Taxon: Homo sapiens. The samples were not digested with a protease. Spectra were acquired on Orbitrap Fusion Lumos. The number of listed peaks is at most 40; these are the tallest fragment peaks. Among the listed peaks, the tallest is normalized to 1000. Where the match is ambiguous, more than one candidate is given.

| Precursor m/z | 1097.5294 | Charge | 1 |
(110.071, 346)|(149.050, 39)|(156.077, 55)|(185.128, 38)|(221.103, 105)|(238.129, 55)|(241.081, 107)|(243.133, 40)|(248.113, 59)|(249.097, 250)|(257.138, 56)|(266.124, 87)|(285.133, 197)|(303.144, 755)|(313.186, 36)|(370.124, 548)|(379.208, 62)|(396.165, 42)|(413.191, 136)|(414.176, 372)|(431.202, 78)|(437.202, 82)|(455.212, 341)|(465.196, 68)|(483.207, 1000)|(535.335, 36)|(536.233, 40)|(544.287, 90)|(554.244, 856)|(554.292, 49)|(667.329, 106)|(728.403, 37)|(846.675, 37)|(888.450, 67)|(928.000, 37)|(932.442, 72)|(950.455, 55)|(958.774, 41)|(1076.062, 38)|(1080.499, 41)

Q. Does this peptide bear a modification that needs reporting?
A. Reportable modification: yes; cyclisation to pyroglutamate on the N-terminus.

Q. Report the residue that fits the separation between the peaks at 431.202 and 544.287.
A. The match is leucine or isoleucine (L/I): gap 113.085, residue mass 113.084.

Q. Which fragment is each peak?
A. 303.144 (y2 +HF), 431.202 (y3 +Q), 544.287 (y4 +L), 728.403 (y6 +LA), 241.081 (b2 +[-17.0265]-QE), 370.124 (b3 +E), 483.207 (b4 +L), 554.244 (b5 +A), 667.329 (b6 +L), 932.442 (b8 +QH), 285.133 (y2-H2O), 413.191 (y3-H2O), 465.196 (b4-H2O), 536.233 (b5-H2O), 455.212 (a4), 1080.499 (p-NH3), 185.128 (internal LA), 238.129 (internal QH-CO), 243.133 (internal EL), 266.124 (internal QH), 313.186 (internal ALQ), 379.208 (internal LQH), 110.071 (imm(H))

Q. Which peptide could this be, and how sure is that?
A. [-17.0265]-QEELALQHF (confidence 99%)

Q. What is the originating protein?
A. TNF receptor-associated factor 1 (TRAF1, Q13077), residues 173 to 181.